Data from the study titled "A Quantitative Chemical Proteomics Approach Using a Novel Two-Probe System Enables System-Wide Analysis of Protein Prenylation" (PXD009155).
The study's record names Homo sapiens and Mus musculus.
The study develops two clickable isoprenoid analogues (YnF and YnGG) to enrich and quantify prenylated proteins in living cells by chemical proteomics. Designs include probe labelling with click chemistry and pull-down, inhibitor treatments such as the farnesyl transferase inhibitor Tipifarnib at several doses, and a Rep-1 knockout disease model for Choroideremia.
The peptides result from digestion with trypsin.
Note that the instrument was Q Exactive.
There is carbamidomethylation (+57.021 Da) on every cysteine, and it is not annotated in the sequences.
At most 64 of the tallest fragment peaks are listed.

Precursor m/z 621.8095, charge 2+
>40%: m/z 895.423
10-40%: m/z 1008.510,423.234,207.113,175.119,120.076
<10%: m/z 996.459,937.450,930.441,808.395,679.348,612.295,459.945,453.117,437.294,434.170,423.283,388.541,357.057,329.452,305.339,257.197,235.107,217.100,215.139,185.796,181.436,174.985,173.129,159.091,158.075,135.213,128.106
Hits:
- FSISENNYIR (confidence 0.99)
Modified residues: none | Calculated mass: 1241.6041 Da | Precursor error: +0.3 ppm | Share of listed intensity explained: 55% | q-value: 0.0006 | Residues whose order the peaks leave open: F1-S2, N6-I9
Ions assigned: 175.119 (y1), 207.113 (a2), 217.100 (b2-H2O), 235.107 (b2), 679.348 (y5), 808.395 (y6), 895.423 (y7), 1008.510 (y8)